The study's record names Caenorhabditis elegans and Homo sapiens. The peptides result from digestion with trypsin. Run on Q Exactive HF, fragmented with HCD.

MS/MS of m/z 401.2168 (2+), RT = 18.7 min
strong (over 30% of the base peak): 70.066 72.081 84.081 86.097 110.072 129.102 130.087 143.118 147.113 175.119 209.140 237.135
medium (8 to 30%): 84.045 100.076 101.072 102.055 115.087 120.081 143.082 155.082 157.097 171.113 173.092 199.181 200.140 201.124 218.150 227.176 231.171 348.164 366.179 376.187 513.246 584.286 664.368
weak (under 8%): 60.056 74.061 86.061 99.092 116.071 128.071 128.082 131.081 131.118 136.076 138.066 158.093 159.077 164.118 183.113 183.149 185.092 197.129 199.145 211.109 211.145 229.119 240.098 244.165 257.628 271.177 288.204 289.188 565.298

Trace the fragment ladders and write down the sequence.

Precursor (2+) at m/z 401.2168: neutral mass 800.419 Da.

y series | from C-terminus | start H2O + H+ (19.018):
y1 147.113: +128.095 = K
y2 218.150: +71.037 = A
y3 289.188: +71.038 = A
y5 565.298: +276.110 = a gap that may be E + F (this step gives no order)
y6 664.368: +99.070 = V
Subtracting the last y ion from MH+: 137.06 = H

b series read N-terminus first; origin at a proton (1.007):
b2 237.135: +236.128 = a gap that may be H + V (this step gives no order)
b3 366.179: +129.044 = E
b4 513.246: +147.067 = F
b5 584.286: +71.040 = A
Remaining mass between the last b ion and MH+ - H2O: 199.13 = a gap that may be A + K (this step gives no order)

The spectrum is assigned to HVEFAAK, calculated mass 800.418 Da.

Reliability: 0.99
Interpreted peaks:
  72.08 imm(V)
  84.05 imm(E-H2O)
  84.08 imm(K-NH3)
  102.06 imm(E)
  110.07 imm(H)
  120.08 imm(F)
  129.10 y1-H2O
  130.09 y1-NH3
  147.11 y1
  200.14 y2-H2O
  201.12 y2-NH3
  209.14 a2
  218.15 y2
  237.14 b2
  271.18 y3-H2O
  289.19 y3
  348.16 b3-H2O
  366.18 b3
  376.19 internal VEF
  513.25 b4
  565.30 y5
  584.29 b5
  664.37 y6